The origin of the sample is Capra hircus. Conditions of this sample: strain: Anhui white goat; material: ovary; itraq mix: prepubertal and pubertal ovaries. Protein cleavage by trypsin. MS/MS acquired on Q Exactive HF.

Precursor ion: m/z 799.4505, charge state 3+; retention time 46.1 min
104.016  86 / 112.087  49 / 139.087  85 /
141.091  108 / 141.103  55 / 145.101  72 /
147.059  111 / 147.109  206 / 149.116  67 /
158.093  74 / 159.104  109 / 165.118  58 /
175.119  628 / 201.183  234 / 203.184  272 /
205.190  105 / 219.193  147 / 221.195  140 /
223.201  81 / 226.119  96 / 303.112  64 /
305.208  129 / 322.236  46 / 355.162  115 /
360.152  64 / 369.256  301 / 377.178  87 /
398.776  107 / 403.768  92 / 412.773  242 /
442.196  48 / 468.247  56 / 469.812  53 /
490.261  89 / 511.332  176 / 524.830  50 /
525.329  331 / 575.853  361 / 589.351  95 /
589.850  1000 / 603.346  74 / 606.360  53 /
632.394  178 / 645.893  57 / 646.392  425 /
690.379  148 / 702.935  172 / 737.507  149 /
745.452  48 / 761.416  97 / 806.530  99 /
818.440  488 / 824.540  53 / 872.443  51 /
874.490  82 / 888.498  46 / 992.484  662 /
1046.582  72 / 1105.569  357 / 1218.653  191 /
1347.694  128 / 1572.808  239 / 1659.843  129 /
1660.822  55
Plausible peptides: {"[iTRAQ8plex]-K[iTRAQ8plex]SPQELLC[Propionamide]GASLLSDR": 0.65, "[iTRAQ8plex]-K[iTRAQ8plex]SPQELLC[Propionamide]GASLISDR": 0.25}
Leucine and isoleucine cannot be told apart here.
Peak assignments for the leading candidate: y1 = 175.119, y3 = 377.178, y4 = 490.261, y5 = 603.346, y6 = 690.379, y7 = 761.416, y8 = 818.440, y9 = 992.484, y10 = 1105.569, y11 = 1218.653, y12 = 1347.694, y14 = 1572.808, y15 = 1659.843, b1 = 737.507, b1^2+ = 369.256, b2 = 824.540, b2^2+ = 412.773, b4^2+ = 525.329, b5^2+ = 589.850, b6^2+ = 646.392, b7^2+ = 702.935, y1-NH3 = 158.093, y3-NH3 = 360.152, b2-H2O = 806.530, b2-H2O^2+ = 403.768, b11-H2O^2+ = 888.498, internal PQ = 226.119, internal C[Propionamide]GA = 303.112, internal PQE = 355.162, internal SPQE = 442.196, internal PQEL = 468.247, immonium R-NH3 = 112.087